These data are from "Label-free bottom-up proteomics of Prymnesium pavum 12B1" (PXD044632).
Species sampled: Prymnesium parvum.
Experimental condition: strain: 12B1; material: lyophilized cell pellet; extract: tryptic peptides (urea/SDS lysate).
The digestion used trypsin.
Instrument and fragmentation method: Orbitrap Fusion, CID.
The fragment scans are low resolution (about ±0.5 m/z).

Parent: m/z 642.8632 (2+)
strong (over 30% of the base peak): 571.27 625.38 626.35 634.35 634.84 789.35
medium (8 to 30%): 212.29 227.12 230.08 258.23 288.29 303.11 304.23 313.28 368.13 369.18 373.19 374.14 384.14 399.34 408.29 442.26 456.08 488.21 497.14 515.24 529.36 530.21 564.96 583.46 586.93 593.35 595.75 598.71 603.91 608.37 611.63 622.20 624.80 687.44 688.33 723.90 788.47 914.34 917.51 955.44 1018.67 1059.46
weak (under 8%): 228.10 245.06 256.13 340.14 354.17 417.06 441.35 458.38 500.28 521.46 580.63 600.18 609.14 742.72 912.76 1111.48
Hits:
- LLAAQTGTRPEK (confidence 0.90)
Molecular formula: C55H97N17O18
Theoretical neutral mass: 1283.7197 Da
Bond coverage: 6 of 11
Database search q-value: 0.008
Protein match: Ubiquitin-like domain-containing protein (AB1Y20_005909, A0AB34J3G9)
Position in protein: 61-72
Taxon: Prymnesium parvum
Order not shown by the fragments: G7-T8, P10-K12
Matched peaks:
634.84 precursor-NH3 2+
529.36 y4
788.47 y7
687.44 y6
369.18 b4
227.12 b2
373.19 y3
258.23 y2-H2O
912.76 b9